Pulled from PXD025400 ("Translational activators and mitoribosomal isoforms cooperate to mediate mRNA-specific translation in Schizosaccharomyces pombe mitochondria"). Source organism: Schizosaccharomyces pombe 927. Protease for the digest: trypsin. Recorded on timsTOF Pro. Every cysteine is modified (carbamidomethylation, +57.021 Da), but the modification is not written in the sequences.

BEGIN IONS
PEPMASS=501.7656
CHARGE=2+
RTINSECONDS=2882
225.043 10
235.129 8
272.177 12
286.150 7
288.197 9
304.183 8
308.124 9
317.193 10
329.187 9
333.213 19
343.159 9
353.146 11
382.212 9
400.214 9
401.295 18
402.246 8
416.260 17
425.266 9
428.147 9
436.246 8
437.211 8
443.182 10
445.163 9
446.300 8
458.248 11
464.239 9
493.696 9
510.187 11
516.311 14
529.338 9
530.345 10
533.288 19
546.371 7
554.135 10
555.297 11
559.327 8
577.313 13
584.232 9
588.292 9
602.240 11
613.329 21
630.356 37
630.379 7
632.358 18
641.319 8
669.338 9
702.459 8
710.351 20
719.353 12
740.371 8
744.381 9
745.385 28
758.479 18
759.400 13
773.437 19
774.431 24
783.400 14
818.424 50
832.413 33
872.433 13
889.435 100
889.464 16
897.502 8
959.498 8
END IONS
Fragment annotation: y2 +IR 288.197 | y4 +DL 516.311 | y5 +N 630.356 | y6 +D 745.385 | y7 +S 832.413 | y8 +G 889.435 | b6 602.240 | y5-NH3 613.329 | b6-H2O 584.232 | NDL internal 343.159
ID: LGSDNDLIR [high, 99%]
Theoretical neutral mass: 1001.5142 Da; Precursor error: +2.5 ppm; Bond coverage: 7 of 8; Organism: Schizosaccharomyces pombe; Neutral mass: 1001.517 Da; Order not shown by the fragments: I8-R9